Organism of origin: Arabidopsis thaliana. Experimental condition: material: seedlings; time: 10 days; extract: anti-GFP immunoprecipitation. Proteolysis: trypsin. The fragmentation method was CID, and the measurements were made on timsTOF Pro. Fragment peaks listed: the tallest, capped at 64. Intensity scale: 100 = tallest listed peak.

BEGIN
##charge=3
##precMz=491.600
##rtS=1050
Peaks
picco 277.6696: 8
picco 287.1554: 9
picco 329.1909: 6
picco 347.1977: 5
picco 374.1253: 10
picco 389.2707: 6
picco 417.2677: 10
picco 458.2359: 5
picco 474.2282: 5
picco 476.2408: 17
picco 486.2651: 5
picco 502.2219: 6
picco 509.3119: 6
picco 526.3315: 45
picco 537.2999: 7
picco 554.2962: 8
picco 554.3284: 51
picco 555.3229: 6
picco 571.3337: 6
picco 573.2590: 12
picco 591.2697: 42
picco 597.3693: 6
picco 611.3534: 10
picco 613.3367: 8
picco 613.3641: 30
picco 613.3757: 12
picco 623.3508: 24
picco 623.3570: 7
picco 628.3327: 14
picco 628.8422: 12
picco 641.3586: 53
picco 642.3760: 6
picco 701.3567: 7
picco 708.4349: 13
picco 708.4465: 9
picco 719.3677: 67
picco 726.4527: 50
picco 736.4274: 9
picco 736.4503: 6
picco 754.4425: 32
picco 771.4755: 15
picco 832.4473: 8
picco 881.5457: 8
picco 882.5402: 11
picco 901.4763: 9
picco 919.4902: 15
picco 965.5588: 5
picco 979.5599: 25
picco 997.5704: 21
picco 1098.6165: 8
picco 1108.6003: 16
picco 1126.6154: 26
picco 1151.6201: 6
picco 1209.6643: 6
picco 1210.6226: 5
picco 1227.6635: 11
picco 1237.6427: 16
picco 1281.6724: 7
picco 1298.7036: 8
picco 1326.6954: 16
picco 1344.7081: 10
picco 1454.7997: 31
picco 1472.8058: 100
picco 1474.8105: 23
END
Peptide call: FRLHSIKDEEAK [99%]
Mods: none
Molecular formula: C65H105N19O20
Calculated mass: 1471.7783 Da
Matched intensity: 77%
Cleavages seen: 9 of 11
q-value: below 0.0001
Residues whose order the peaks leave open: F1-L3
Identified fragments:
| m/z | ion |
|---|---|
| 347.1977 | y3 |
| 476.2408 | y4 |
| 591.2697 | y5 |
| 719.3677 | y6 |
| 832.4473 | y7 |
| 919.4902 | y8 |
| 417.2677 | b3 |
| 554.3284 | b4 |
| 277.6696 | b4++ |
| 641.3586 | b5 |
| 754.4425 | b6 |
| 882.5402 | b7 |
| 997.5704 | b8 |
| 1126.6154 | b9 |
| 628.3327 | b10++ |
| 1326.6954 | b11 |
| 329.1909 | y3-H2O |
| 458.2359 | y4-H2O |
| 573.2590 | y5-H2O |
| 701.3567 | y6-H2O |
| 901.4763 | y8-H2O |
| 1151.6201 | y10-H2O |
| 287.1554 | b2-NH3 |
| 537.2999 | b4-NH3 |
| 623.3508 | b5-H2O |
| 736.4274 | b6-H2O |
| 979.5599 | b8-H2O |
| 1108.6003 | b9-H2O |
| 1237.6427 | b10-H2O |
| 389.2707 | a3 |
| 526.3315 | a4 |
| 613.3641 | a5 |
| 726.4527 | a6 |
| 1098.6165 | a9 |
| 1298.7036 | a11 |
| 1472.8058 | precursor |
| 374.1253 | internal DEE |
| 486.2651 | internal IKDE |
| 502.2219 | internal KDEE |